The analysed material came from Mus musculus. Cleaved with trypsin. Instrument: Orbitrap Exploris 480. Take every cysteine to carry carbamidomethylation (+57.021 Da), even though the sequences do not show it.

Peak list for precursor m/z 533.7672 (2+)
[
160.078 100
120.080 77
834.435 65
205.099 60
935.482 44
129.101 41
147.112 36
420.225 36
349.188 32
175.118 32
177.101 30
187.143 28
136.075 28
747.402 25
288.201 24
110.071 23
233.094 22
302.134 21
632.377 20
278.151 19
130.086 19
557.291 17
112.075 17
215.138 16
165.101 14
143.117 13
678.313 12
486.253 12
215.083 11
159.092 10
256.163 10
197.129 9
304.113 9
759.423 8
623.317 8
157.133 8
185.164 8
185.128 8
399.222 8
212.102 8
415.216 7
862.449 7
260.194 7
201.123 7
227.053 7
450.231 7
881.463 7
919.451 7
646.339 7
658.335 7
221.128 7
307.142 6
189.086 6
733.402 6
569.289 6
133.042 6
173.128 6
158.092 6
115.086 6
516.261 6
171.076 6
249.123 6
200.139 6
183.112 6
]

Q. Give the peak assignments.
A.
129.10: y1-18
130.09: y1-17
147.11: y1
205.10: a2
215.08: b2-18
233.09: b2
256.16: int(LAA)
278.15: y2
302.13: int(SDV)
304.11: int(TSD)
349.19: y3
399.22: int(DVLA)
415.22: int(SDVL)
420.23: y4
632.38: y6
747.40: y7
834.44: y8
935.48: y9

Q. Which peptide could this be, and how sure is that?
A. MTSDVLAAMK
Reliability: 99%